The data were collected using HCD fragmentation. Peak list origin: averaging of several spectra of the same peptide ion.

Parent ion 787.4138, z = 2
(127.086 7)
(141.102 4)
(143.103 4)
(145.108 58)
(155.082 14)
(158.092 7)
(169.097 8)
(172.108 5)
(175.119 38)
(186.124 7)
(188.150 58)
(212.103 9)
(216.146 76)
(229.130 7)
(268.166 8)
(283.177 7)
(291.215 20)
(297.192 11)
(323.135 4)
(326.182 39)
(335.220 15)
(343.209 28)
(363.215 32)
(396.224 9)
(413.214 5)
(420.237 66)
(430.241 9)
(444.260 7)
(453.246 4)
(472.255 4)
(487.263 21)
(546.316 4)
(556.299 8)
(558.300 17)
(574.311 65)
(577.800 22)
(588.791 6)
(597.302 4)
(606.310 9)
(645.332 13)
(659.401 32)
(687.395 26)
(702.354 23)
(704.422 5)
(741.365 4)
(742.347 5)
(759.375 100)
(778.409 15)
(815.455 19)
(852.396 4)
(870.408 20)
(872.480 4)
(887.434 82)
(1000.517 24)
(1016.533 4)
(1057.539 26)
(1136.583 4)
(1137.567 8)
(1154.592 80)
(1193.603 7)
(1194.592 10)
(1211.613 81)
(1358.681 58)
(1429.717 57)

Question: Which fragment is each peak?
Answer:
127.086  GP-CO internal
141.102  PA-CO internal
145.108  whole tag
155.082  GP internal
158.092  y1-NH3
169.097  PA internal
175.119  y1
188.150  a1
212.103  GPG internal
216.146  b1
229.130  y2-NH3
268.166  PGL internal
326.182  y3-NH3
335.220  a2
343.209  y3
363.215  b2
396.224  PGLQ internal
413.214  y4-NH3
420.237  b3
430.241  y4
453.246  PGLQG internal
487.263  y5
546.316  a5
556.299  b5-H2O
558.300  y6
574.311  b5
577.800  y13²⁺
597.302  y14-H2O²⁺
606.310  y14²⁺
645.332  y7
659.401  a6
687.395  b6
702.354  y8
741.365  y9-H2O
742.347  y9-NH3
759.375  y9
778.409  precursor-H2O²⁺
815.455  b7
870.408  y10-NH3
872.480  b8
887.434  y10
1000.517  y11
1016.533  b10
1057.539  y12
1136.583  y13-H2O
1137.567  y13-NH3
1154.592  y13
1193.603  y14-H2O
1194.592  y14-NH3
1211.613  y14
1358.681  y15

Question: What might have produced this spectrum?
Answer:
#1 [+144.1021]-AFGPGLQGGSAGSPAR [99%]

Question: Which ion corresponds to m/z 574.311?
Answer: You are looking at b5 at m/z 574.311, which corresponds to the first 5 residues (AFGPG), charge 1+.